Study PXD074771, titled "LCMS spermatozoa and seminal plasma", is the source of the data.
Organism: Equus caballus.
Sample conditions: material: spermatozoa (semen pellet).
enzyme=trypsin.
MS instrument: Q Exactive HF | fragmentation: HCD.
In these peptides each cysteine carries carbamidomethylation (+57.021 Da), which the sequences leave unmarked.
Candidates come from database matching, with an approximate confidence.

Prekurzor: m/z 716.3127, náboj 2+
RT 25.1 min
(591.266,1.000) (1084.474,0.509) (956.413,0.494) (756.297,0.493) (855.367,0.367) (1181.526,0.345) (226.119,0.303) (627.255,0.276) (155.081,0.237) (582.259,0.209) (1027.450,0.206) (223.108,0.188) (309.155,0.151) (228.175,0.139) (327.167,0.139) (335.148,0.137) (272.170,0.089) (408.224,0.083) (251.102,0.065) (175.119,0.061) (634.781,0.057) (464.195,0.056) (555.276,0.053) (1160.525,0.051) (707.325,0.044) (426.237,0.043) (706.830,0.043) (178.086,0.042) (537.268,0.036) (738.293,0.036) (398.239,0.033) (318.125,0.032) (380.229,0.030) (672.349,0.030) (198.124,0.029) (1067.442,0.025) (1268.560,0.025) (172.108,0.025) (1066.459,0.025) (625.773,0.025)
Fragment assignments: y1 at 175.119 | y2 at 335.148 | y3 at 464.195 | y4 at 627.255 | y5 at 756.297 | y6 at 855.367 | y7 at 956.413 | y8 at 1027.450 | y9 at 1084.474 | y10 at 1181.526 | y10++ at 591.266 | y11 at 1268.560 | y11++ at 634.781 | b2 at 251.102 | y2-NH3 at 318.125 | y5-H2O at 738.293 | y9-H2O at 1066.459 | y9-NH3 at 1067.442 | y10-H2O++ at 582.259 | y11-H2O++ at 625.773 | a2 at 223.108 | int(PG) at 155.081 | int(PGA) at 226.119 | int(PGAT) at 327.167 | int(PGATV) at 426.237 | int(PGATVE) at 555.276
Candidate peptides:
* YSPGATVEYECR, firm
PTMs: only the fixed ones
Formula: C61H90N16O22S
Theoretical neutral mass: 1430.6136 Da
Precursor mass error: -1.9 ppm
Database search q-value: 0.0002
Source protein: Membrane cofactor protein (LOC100057500, A0A3Q2HX18)
Position in protein: 62-73
Organism: Equus caballus
Order not shown by the fragments: none